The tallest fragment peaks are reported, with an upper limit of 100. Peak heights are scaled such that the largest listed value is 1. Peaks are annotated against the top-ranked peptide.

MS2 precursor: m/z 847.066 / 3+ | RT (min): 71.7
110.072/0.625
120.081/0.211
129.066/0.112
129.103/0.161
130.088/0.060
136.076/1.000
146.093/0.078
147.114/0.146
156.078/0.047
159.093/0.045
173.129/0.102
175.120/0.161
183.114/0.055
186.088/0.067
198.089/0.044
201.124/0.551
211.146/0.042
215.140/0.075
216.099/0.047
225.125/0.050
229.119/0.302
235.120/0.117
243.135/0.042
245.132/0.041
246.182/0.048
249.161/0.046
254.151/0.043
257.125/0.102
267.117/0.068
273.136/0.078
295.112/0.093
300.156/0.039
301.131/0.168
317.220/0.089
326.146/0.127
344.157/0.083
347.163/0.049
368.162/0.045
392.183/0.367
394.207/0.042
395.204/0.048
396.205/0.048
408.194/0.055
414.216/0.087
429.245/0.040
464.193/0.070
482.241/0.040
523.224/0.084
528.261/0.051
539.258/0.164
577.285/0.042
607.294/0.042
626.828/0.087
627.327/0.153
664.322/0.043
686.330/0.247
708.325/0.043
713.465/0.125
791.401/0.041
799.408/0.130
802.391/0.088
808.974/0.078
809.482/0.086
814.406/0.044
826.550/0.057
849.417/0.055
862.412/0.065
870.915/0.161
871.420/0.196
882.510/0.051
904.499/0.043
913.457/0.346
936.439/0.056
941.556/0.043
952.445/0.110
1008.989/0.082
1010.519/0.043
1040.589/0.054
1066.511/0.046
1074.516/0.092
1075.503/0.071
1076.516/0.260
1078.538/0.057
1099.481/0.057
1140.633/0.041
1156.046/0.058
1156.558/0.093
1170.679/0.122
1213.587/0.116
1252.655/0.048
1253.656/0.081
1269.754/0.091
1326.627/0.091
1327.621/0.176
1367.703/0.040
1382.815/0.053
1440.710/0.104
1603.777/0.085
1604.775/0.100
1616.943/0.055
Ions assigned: {"175.120": "y1 +R", "395.204": "y3 +GY", "482.241": "y4 +S", "539.258": "y5 +G", "686.330": "y6 +F", "799.408": "y7 +L", "913.457": "y8 +N", "1076.516": "y9 +Y", "1213.587": "y10 +H", "607.294": "y10(2+)", "1327.621": "y11 +N", "664.322": "y11(2+)", "1440.710": "y12 +L", "1603.777": "y13 +Y", "802.391": "y13(2+)", "870.915": "y14(2+) +H", "952.445": "y15(2+) +Y", "1008.989": "y16(2+) +L", "1074.516": "y17(2+) +M", "1156.046": "y18(2+) +Y", "229.119": "b2 +DL", "392.183": "b3 +Y", "523.224": "b4 +M", "936.439": "b7 +LYH", "1099.481": "b8 +Y", "1326.627": "b10 +LN", "862.412": "y14-NH3(2+)", "201.124": "a2", "245.132": "int(ML)", "267.117": "int(YM-CO)", "273.136": "int(YH-CO)", "295.112": "int(YM)", "301.131": "int(YH)", "408.194": "int(LYM)", "414.216": "int(LYH)", "464.193": "int(YHY)", "528.261": "int(HYLN)", "110.072": "imm H", "120.081": "imm F", "136.076": "imm Y", "871.420": "y14(2+) M+1", "1604.775": "y13 M+1"}
Call: DLYMLYHYLNHYNLFGSGYR (0.99)
Elemental formula: C120H163N29O31S; Theoretical neutral mass: 2538.1791 Da; Neutral mass: 2538.176 Da; Order not shown by the fragments: D1-L2, G18-Y19
Looks chimeric with: AGQSIESVFPHLVTQDLPSLVAVK, 3+, precursor 845.80. Ions: b2 129.066, y1 147.114, y2 246.182, b3 257.125, y3 317.220, b4 344.157, y11 1170.679, y12 1269.754, y15 1616.943

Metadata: Proteins were cut into peptides with trypsin. Fragmentation: HCD.